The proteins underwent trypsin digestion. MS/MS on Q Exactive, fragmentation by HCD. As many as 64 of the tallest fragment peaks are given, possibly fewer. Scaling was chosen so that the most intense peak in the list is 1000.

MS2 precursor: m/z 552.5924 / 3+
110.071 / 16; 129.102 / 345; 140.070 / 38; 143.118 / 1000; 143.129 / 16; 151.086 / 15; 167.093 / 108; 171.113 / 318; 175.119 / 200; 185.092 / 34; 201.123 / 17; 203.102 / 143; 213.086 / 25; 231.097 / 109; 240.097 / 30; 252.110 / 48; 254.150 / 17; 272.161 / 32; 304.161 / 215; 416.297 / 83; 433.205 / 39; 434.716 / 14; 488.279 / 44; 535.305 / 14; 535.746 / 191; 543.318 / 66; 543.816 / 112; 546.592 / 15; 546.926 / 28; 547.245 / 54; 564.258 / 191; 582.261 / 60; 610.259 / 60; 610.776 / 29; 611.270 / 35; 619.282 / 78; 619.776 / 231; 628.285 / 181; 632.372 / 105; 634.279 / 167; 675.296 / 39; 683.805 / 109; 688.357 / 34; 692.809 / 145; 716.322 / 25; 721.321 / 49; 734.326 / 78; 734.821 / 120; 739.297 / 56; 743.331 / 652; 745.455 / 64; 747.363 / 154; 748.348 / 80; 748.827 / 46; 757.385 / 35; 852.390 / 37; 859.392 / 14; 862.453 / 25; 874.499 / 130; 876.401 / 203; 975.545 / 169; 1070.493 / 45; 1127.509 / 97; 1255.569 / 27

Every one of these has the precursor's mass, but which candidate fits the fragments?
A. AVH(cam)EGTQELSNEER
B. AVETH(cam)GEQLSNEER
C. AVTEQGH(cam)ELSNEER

Select C (AVTEQGH(cam)ELSNEER). b and y ion matches: 9 for A, 10 for B and 17 for C.

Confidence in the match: 0.90
Marked peaks: 143.118 (a2); 743.331 (y12^2+); 171.113 (b2); 619.776 (y10-17^2+); 304.161 (y2); 876.401 (y7); 175.119 (y1); 564.258 (y9^2+); 535.746 (y8^2+); 628.285 (y10^2+); 634.279 (y5); 747.363 (y6); 692.809 (y11^2+); 203.102 (int. TE-28); 734.821 (y12-17^2+); 683.805 (y11-18^2+); 231.097 (int. TE); 1127.509 (y9); 734.326 (y12-18^2+); 619.282 (y10-18^2+); 547.245 (y4); 252.110 (int. GH(cam)); 1070.493 (y8); 433.205 (y3); 272.161 (b3); 546.926 (precursor-18^3+ 13C); 1255.569 (y10); 213.086 (int. TE-18); 254.150 (b3-18); 201.123 (int. VT); 110.071 (imm H); 546.592 (precursor-18^3+)